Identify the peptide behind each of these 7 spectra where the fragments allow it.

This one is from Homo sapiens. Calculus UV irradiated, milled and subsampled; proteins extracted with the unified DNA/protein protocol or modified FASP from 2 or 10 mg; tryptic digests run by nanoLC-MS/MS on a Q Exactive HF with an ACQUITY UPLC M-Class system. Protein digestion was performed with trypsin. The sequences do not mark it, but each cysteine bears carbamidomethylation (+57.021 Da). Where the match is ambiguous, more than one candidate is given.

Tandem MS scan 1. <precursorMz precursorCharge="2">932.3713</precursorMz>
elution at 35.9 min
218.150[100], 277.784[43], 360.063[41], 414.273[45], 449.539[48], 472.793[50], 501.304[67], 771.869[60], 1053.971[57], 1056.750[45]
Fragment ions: 218.150 (y2); 414.273 (y4); 501.304 (y5)
Best candidate: CCM[+15.9949]GM[+15.9949]CGKSCVSPVKA (60%) / something else (40%)

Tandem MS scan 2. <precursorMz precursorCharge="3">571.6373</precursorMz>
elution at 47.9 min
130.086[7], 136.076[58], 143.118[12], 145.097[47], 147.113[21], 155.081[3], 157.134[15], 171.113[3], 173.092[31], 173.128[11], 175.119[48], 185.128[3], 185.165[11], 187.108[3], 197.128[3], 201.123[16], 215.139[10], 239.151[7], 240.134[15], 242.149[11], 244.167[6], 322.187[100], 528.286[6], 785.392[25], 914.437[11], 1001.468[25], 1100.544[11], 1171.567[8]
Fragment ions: 136.076 (immonium Y); 143.118 (int AV-CO); 145.097 (a2); 155.081 (b2-H2O); 157.134 (int AI-CO); 171.113 (int AV); 173.092 (b2); 175.119 (y1); 185.128 (int AI); 187.108 (int VS); 242.149 (int IQ); 322.187 (y2); 785.392 (y6); 914.437 (y7); 1001.468 (y8); 1100.544 (y9); 1171.567 (y10)
Best candidate: TAIQKAVSEGYKDFR (99%)
Monoisotopic mass: 1711.8893 Da
Precursor error: +0.4 ppm
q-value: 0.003
Protein match: Cytidine deaminase (CDA, P32320)

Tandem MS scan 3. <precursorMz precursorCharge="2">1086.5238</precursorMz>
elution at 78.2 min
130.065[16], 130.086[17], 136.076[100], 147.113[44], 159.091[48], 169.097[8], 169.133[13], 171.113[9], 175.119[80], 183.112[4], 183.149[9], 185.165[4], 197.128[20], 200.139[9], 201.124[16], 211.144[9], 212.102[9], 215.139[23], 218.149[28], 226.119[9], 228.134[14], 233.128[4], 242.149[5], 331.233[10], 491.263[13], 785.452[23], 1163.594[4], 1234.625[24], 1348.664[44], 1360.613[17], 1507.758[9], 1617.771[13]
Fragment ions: 130.086 (y1-NH3); 136.076 (immonium Y); 147.113 (y1); 159.091 (immonium W); 171.113 (b2); 200.139 (y2-H2O); 201.124 (y2-NH3); 218.149 (y2); 331.233 (y3); 491.263 (y4); 1163.594 (b11); 1234.625 (b12); 1348.664 (b13); 1617.771 (b15-CH4SO)
Best candidate: LGMDGYRGISLANWM[+15.9949]CLAK (90%)
Monoisotopic mass: 2171.0326 Da
Precursor error: +0.2 ppm
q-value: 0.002
Protein match: Lysozyme C (LYZ, P61626)

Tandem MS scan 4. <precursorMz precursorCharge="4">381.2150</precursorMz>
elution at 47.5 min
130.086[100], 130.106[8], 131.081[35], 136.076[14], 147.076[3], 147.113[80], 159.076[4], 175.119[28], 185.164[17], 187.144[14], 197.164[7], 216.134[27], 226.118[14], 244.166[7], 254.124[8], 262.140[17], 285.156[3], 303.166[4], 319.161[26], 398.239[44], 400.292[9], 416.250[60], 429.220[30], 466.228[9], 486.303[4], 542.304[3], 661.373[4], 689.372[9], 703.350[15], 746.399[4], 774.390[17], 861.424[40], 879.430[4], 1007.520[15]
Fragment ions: 130.086 (y1-NH3); 131.081 (int SA-CO); 147.076 (a2); 147.113 (y1); 159.076 (int SA); 216.134 (int SK); 262.140 (y2); 285.156 (b3-H2O); 303.166 (b3); 319.161 (y3); 398.239 (b4-H2O); 416.250 (b4); 429.220 (int SANR); 466.228 (y4); 1007.520 (y9)
Best candidate: SSKLVSANRLFGDK (98%)
Monoisotopic mass: 1520.8311 Da
Precursor error: -0.1 ppm
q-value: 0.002
Protein match: Antithrombin-III (SERPINC1, P01008)

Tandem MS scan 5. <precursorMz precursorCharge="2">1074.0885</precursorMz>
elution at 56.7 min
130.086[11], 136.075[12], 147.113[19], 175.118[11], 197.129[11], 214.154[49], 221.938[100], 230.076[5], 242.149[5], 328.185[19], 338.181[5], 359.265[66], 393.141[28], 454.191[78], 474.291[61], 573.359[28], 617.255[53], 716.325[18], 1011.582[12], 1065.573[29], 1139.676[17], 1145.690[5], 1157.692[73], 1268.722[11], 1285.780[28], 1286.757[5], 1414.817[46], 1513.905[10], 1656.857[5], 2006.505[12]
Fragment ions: 130.086 (y1-NH3); 136.075 (immonium Y); 147.113 (y1); 214.154 (a2); 230.076 (int ND); 242.149 (b2); 328.185 (int IVD); 338.181 (b3-H2O); 359.265 (y3); 393.141 (int NDY); 454.191 (b4-NH3); 474.291 (y4); 573.359 (y5); 617.255 (b5-NH3); 716.325 (b6-NH3); 1065.573 (parent-NH3++); 1139.676 (y11-H2O); 1157.692 (y11); 1285.780 (y12); 1414.817 (y13); 1513.905 (y14); 1656.857 (b15-NH3)
Best candidate: QINDYVEKGTQGKIVDLVK (99%)
Monoisotopic mass: 2146.1634 Da
Precursor error: -0.4 ppm
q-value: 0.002
Protein match: Alpha-1-antitrypsin (SERPINA1, P01009)

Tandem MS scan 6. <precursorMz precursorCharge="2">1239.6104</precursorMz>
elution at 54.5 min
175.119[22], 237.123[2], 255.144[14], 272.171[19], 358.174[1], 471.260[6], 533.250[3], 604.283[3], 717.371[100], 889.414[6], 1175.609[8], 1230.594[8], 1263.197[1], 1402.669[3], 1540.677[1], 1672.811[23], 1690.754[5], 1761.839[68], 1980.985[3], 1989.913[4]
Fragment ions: 175.119 (y1); 255.144 (y2-NH3); 272.171 (y2); 533.250 (y4); 604.283 (y5); 717.371 (y6); 889.414 (y8); 1230.594 (parent-H2O++); 1402.669 (y13-NH3); 1690.754 (y15-NH3); 1761.839 (b17); 1989.913 (y18-NH3)
Best candidate: AISSIGLECQSVTSRGDLATCPR (90%)
Monoisotopic mass: 2477.2003 Da
Precursor error: +2.4 ppm
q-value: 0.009
Protein match: Resistin (RETN, Q9HD89)

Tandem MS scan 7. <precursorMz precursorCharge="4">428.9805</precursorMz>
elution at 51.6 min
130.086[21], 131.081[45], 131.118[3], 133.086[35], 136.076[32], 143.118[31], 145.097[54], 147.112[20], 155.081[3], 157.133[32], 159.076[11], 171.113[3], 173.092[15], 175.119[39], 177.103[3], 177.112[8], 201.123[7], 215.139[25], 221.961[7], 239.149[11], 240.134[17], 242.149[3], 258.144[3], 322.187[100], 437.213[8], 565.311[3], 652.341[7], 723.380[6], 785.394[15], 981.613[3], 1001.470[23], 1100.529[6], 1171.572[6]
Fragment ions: 136.076 (immonium Y); 143.118 (int AV-CO); 145.097 (a2); 155.081 (b2-H2O); 171.113 (int AV); 173.092 (b2); 175.119 (y1); 240.134 (int AVS-H2O); 242.149 (int IQ); 258.144 (int AVS); 322.187 (y2); 437.213 (y3); 565.311 (y4); 785.394 (y6); 1001.470 (y8); 1100.529 (y9); 1171.572 (y10)
Best candidate: TAIQKAVSEGYKDFR (99%)
Monoisotopic mass: 1711.8893 Da
Precursor error: +2.1 ppm
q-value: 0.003
Protein match: Cytidine deaminase (CDA, P32320)